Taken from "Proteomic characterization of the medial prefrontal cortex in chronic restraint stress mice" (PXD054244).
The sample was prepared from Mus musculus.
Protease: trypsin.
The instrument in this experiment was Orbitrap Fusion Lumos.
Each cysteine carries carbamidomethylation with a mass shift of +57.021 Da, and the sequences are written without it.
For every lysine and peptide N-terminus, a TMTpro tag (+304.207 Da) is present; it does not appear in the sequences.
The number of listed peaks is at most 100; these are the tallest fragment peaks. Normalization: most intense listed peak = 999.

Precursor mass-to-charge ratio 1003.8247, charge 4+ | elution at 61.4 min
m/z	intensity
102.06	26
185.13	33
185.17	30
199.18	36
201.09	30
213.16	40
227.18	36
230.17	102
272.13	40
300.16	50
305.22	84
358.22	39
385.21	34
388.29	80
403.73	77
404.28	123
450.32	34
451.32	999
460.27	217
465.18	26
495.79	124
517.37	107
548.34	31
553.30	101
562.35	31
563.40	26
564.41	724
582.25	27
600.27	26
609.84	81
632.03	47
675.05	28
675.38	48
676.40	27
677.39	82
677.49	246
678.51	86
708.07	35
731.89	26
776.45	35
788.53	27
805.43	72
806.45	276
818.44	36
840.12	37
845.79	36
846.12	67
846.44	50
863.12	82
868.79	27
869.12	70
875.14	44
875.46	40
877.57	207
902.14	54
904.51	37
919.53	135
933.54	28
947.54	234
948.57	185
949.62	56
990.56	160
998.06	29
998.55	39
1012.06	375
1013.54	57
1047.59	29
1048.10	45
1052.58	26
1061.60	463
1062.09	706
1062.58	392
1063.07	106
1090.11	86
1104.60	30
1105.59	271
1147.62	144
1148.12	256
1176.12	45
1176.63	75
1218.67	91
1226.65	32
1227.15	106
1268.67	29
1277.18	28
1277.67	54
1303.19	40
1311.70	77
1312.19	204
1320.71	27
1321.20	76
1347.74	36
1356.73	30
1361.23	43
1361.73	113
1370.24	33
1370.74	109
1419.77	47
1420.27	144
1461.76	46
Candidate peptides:
1. VLCELADLQDKEVGDGTTSVVIIAAELLK - 99%
Modified residues: only the fixed ones | Chemical formula: C159[13C]21H306N36[15N]6O56S | Precursor error: +1.5 ppm | Share of listed intensity explained: 68% | Cleavages seen: 22 of 28 | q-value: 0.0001 | Source protein: T-complex protein 1 subunit alpha (Tcp1, P11983) | Residues: 74-102 | Precursor neutral mass: 4011.270 Da | Order not fixed by the main ion series: C3-E4, Q9-D10, S19-V20, I22-A24, A25-E26
Explained peaks: y1 451.32, y2 564.41, b13++ M+1 1062.09, b13++ 1061.60, b12++ 1012.06, b4 806.45, b7 1105.59, b15++ M+1 1148.12, y3 677.49, b11++ 947.54, y5 877.57, b19-NH3++ 1312.19, b6 990.56, b15++ 1147.62, b21++ M+1 1420.27, b5 919.53, b1 404.28, b20-NH3++ 1361.73, b2 517.37, b8 1218.67, b14++ 1090.11, whole tag 305.22, int DKE 677.39, b19-H2O++ 1311.70, b16++ M+1 1176.63, int LAD 300.16, b21++ 1419.77, b10 1461.76, b16++ 1176.12, b20-H2O++ 1361.23, int VGD 272.13, int VI 213.16, int II-CO 199.18, int II 227.18, int DKEV 776.45, int IAAE 385.21, b20++ 1370.24, int LA 185.13, b17++ 1226.65, int KE 562.35, int DK 548.34, int VI-CO 185.17, int AE 201.09, b18-NH3++ 1268.67, b18++ 1277.18, y4-H2O 788.53, int QDK 676.40, imm. E 102.06, b13-H2O++ 1052.58